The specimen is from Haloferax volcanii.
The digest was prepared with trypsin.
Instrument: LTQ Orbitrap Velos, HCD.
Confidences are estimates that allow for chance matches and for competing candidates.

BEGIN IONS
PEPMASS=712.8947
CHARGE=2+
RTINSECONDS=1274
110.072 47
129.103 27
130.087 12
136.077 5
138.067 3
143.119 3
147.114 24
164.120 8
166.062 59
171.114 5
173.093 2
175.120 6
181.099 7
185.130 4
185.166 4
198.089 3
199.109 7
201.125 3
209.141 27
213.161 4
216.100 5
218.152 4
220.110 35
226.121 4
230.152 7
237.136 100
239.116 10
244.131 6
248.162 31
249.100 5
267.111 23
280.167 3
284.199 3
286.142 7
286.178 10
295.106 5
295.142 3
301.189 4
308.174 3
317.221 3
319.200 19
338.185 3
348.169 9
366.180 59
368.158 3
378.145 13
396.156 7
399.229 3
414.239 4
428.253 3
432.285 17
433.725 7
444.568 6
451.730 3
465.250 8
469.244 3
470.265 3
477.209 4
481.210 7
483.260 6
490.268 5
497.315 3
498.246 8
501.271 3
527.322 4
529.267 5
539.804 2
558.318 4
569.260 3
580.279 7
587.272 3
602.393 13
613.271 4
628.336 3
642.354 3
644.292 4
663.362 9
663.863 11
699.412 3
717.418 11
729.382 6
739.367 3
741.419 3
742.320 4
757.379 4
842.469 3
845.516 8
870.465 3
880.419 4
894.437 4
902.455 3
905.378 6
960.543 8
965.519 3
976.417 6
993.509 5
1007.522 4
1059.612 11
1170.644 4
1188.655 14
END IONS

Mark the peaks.
- 147.114: y1
- 248.162: y2
- 319.200: y3
- 432.285: y4
- 602.393: y6
- 717.418: y7
- 845.516: y8
- 960.543: y9
- 1059.612: y10
- 1188.655: y11
- 663.362: y12²⁺
- 237.136: b2
- 366.180: b3
- 465.250: b4
- 580.279: b5
- 880.419: b8
- 993.509: b9
- 129.103: y1-H2O
- 130.087: y1-NH3
- 230.152: y2-H2O
- 301.189: y3-H2O
- 699.412: y7-H2O
- 1170.644: y11-H2O
- 348.169: b3-H2O
- 209.141: a2
- 338.185: a3
- 965.519: a9
- 143.119: int(GI-CO)
- 171.114: int(GI)
- 173.093: int(AT)
- 185.130: int(LA)
- 239.116: int(HE-CO)
- 244.131: int(DK)
- 249.100: int(HE-H2O)
- 267.111: int(HE)
- 284.199: int(GIL)
- 286.142: int(N[Deamidated]GI)
- 286.178: int(LAT)
- 399.229: int(N[Deamidated]GIL)
- 414.239: int(KN[Deamidated]GI)
- 481.210: int(HEVD)
- 110.072: imm. H
- 663.863: y12²⁺ M+1

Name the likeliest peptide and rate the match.
VHEVDKN[Deamidated]GILATK - very strong, 99%

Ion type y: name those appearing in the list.
y1, y2, y3, y4, y6, y7, y8, y9, y10, y11 and y12.

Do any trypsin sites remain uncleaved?
Missed sites: 1, after K6.

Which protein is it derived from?
Putative nickel insertion protein (larC, A0A8T5C467), residues 44 to 56.

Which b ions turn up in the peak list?
b2, b3, b4, b5, b8 and b9.